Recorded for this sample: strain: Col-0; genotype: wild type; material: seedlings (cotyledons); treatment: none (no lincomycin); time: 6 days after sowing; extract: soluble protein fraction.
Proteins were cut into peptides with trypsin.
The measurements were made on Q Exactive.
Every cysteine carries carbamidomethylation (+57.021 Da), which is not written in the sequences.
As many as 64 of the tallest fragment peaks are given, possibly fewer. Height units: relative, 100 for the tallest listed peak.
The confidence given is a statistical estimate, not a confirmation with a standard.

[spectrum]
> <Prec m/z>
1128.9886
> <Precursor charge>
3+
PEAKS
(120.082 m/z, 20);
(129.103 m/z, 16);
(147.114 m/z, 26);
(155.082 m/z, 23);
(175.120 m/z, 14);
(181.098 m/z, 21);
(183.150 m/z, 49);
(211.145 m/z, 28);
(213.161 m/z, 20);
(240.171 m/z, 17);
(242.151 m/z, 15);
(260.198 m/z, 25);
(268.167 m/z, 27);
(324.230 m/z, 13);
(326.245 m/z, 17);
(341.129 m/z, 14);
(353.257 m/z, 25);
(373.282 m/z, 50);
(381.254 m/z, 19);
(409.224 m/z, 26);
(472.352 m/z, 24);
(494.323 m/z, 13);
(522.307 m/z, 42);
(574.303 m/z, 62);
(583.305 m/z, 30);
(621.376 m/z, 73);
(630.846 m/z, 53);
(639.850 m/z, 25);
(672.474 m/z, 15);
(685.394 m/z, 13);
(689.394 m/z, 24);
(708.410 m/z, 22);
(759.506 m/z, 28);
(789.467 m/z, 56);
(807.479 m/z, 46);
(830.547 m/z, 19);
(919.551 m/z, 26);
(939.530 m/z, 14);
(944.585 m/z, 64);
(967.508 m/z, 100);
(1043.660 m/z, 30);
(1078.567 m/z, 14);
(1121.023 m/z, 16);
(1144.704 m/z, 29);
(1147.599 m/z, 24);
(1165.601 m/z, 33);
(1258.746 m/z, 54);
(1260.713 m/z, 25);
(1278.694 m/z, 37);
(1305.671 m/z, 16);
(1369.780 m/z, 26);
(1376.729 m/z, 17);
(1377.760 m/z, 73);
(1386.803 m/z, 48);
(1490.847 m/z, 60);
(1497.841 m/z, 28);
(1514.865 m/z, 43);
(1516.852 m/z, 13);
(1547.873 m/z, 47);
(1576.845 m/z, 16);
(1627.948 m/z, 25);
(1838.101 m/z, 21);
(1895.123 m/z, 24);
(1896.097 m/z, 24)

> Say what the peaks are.
147.11: y1 | 260.20: y2 | 373.28: y3 | 472.35: y4 | 672.47: y6 | 759.51: y7 | 830.55: y8 | 944.59: y9 | 1043.66: y10 | 1144.70: y11 | 1258.75: y12 | 1386.80: y13 | 1514.87: y14 | 1627.95: y15 | 1838.10: y17 | 919.55: y17++ | 1895.12: y18 | 409.22: b4 | 522.31: b5 | 621.38: b6 | 708.41: b7 | 807.48: b8 | 967.51: b9 | 1165.60: b11 | 583.31: b11++ | 1278.69: b12 | 639.85: b12++ | 1377.76: b13 | 689.39: b13++ | 1490.85: b14 | 1547.87: b15 | 129.10: y1-H2O | 1369.78: y13-NH3 | 685.39: y13-NH3++ | 1497.84: y14-NH3 | 939.53: y18-NH3++ | 789.47: b8-H2O | 1147.60: b11-H2O | 574.30: b11-H2O++ | 630.85: b12-H2O++ | 155.08: internal GP | 183.15: internal PI-CO | 211.15: internal PI | 213.16: internal LV | 242.15: internal LQ | 268.17: internal LGP | 324.23: internal PIL | 326.25: internal LVL | 381.25: internal LGPI

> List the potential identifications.
TGLHLVSVCPTLVLGPILQQNTVNASSLVLLK
Chance of being right: 0.99

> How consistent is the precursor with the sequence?
Calculation gives m/z 1128.9811, hence an error of +6.7 ppm.

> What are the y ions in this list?
y1, y2, y3, y4, y6, y7, y8, y9, y10, y11, y12, y13, y14, y15, y17 and y18.